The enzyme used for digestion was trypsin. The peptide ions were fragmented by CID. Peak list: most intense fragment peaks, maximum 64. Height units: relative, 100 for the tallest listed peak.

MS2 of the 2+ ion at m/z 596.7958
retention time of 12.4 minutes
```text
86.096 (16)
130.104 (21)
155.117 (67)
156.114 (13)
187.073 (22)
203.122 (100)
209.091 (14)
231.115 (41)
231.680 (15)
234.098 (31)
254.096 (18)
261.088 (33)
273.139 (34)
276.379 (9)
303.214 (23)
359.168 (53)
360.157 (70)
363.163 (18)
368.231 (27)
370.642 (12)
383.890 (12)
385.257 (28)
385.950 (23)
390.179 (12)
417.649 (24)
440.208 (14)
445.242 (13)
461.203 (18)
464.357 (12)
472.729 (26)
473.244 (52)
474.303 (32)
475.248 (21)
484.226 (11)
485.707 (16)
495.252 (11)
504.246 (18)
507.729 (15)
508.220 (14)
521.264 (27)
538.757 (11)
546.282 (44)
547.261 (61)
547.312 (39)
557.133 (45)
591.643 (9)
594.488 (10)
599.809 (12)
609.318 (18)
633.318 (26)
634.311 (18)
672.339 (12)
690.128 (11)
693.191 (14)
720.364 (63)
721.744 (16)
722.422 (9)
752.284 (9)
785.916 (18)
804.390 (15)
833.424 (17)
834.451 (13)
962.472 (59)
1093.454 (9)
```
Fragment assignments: 86.096 = imm. L/I; 203.122 = a_2; 231.115 = b_2; 360.157 = b_3; 461.203 = internal MELS; 472.729 = y_9-H2O++; 473.244 = b_4; 475.248 = y_4; 546.282 = y_5; 547.261 = y_10++; 633.318 = y_6; 833.424 = y_8; 962.472 = y_9
Assignment: VMELSSAAQEK (confidence 0.99)
PTMs: none; Chemical formula: C49H85N13O19S; Calculated mass: 1191.5805 Da; Error: -2.9 ppm; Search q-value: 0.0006; Order not shown by the fragments: A8-K11